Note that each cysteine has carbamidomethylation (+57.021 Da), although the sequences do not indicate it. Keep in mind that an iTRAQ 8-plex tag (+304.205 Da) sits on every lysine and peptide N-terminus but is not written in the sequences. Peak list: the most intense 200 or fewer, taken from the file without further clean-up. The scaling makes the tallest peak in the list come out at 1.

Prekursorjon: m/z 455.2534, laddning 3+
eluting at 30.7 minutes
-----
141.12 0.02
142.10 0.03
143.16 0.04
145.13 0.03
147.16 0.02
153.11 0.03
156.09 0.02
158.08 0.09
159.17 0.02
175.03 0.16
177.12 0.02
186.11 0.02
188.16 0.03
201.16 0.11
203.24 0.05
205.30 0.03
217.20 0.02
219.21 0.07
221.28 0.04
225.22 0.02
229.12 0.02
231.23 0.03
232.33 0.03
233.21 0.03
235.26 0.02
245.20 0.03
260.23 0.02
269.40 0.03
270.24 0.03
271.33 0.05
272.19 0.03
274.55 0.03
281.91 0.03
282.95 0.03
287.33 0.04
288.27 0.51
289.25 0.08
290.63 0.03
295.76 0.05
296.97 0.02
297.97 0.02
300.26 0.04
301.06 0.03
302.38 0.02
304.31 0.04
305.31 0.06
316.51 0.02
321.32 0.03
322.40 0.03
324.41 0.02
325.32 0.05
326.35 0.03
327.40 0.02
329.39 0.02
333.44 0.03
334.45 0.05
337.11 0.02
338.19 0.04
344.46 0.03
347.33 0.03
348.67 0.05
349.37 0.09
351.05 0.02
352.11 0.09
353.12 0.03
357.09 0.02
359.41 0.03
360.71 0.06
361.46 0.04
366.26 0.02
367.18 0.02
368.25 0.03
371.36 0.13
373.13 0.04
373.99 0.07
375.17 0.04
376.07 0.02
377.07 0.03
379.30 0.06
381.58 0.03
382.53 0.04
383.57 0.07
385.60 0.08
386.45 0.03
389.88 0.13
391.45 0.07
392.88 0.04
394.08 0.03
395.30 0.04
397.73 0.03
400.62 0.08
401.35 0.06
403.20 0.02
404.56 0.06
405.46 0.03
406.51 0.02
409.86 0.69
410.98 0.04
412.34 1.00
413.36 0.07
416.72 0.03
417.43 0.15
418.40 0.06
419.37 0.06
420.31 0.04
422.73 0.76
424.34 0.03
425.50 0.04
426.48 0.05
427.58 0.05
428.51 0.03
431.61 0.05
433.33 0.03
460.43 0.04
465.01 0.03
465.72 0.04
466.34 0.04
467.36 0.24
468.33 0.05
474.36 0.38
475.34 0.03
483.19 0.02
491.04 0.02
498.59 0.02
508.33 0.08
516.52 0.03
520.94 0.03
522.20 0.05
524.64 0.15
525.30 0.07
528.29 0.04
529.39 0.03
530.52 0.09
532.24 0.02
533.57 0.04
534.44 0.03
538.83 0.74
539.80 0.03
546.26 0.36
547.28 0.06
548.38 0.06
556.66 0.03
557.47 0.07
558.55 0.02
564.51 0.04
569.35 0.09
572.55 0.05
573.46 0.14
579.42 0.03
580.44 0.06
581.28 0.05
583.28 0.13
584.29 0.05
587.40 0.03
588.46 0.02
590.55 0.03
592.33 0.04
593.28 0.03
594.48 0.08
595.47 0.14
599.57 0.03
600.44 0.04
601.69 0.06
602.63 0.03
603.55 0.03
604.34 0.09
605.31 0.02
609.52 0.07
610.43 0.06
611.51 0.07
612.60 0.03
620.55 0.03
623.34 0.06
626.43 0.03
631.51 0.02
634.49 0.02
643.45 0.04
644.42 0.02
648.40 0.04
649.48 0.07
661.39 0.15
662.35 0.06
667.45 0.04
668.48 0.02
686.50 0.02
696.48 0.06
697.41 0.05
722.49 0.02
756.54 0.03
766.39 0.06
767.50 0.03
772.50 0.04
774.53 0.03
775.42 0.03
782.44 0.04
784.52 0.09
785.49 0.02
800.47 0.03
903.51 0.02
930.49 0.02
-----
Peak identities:
y1 +R: 175.03
y2 +L: 288.27
y3 +E: 417.43
y4 +E: 546.26
y5 +D: 661.39
b4 2+: 409.86
b5 2+ +E: 474.36
b6 2+ +E: 538.83
b7 2+ +L: 595.47
y1-NH3: 158.08
b2-NH3: 573.46
y3 isotope: 418.40
y4 isotope: 547.28
y5 isotope: 662.35
Proposed sequence: ERLDEELR 99%
Monoisotopic mass: 1362.7410 Da; Precursor error: -1.9 ppm; Cleavages seen: 5 of 7; Order not fixed by the main ion series: E1-L3

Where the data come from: The sample material stems from Rattus rattus. Experimental condition: material: INS-1E insulinoma cells; strain: INS-1E. The peptides come from proteins digested with trypsin. Instrument: LTQ Orbitrap Velos, CID. Fragments were measured at unit resolution, so match them within 0.5 m/z.